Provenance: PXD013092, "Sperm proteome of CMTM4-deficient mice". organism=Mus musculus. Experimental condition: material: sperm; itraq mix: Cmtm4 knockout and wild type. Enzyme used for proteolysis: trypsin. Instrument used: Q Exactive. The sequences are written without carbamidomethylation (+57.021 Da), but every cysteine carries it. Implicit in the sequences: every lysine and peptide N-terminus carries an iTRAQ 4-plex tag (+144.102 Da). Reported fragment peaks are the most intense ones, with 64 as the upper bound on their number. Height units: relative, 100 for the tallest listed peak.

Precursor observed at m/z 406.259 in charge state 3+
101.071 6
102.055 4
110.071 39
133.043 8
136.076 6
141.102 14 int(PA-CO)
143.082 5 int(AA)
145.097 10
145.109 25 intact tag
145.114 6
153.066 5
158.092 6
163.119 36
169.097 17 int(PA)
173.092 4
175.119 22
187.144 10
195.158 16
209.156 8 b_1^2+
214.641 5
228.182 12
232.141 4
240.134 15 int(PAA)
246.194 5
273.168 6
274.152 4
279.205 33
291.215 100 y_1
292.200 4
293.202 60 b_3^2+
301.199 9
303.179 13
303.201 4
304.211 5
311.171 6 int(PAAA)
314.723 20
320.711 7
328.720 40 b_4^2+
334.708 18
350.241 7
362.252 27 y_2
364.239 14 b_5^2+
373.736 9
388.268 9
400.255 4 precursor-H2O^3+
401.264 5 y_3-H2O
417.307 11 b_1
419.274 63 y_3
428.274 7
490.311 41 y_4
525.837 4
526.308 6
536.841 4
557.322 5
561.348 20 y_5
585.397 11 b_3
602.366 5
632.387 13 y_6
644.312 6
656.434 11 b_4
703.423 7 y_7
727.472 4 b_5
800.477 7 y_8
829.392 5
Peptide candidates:
1) KPAAAAGAK (confidence 90%)
Cleavages seen: 8 of 8
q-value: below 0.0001